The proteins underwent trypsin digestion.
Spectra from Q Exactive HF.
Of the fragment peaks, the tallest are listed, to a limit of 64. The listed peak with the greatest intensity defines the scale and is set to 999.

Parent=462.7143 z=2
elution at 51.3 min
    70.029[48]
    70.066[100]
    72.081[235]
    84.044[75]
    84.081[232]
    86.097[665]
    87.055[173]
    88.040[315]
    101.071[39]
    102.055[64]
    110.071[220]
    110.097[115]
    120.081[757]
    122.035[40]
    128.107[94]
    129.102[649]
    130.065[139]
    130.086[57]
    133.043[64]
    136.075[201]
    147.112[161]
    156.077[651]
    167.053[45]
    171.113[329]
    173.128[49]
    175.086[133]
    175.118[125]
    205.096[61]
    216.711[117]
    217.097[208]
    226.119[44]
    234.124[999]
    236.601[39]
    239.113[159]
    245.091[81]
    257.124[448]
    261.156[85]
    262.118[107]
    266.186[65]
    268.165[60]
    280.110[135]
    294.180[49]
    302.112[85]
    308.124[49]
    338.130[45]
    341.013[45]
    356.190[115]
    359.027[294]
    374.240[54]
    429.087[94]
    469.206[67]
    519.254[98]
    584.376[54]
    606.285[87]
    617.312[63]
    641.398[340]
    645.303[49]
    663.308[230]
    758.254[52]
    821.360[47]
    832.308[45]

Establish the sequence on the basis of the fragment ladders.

A precursor at m/z 462.7143 with charge 2+ means a neutral mass of 923.414 Da.

y ladder from the C-terminus, baseline water + proton = 19.018:
y1 156.077: +137.059 = H
y2 257.124: +101.047 = T
y3 356.190: +99.066 = V
y4 519.254: +163.064 = Y
y5 606.285: +87.031 = S
y6 663.308: +57.023 = G
From the last y ion to the whole peptide (MH+): 261.11 = perhaps F + N (order unknown)

That gives [261.11]GSYVTH; these steps do not settle the rest.

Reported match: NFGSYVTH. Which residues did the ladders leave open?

261.11 Da is NF, whose residues add up to 261.111.
Total: 923.414 Da calculated, 923.414 Da from the precursor.

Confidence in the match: confident
Ions assigned: [(156.077, "y1"), (257.124, "y2"), (356.190, "y3"), (519.254, "y4"), (606.285, "y5"), (663.308, "y6"), (262.118, "b2"), (239.113, "y2-H2O"), (645.303, "y6-H2O"), (245.091, "b2-NH3"), (302.112, "b3-NH3"), (87.055, "a1"), (234.124, "a2"), (205.096, "FG internal"), (308.124, "GSY internal"), (72.081, "Imm-V"), (110.071, "Imm-H"), (120.081, "Imm-F"), (136.075, "Imm-Y")]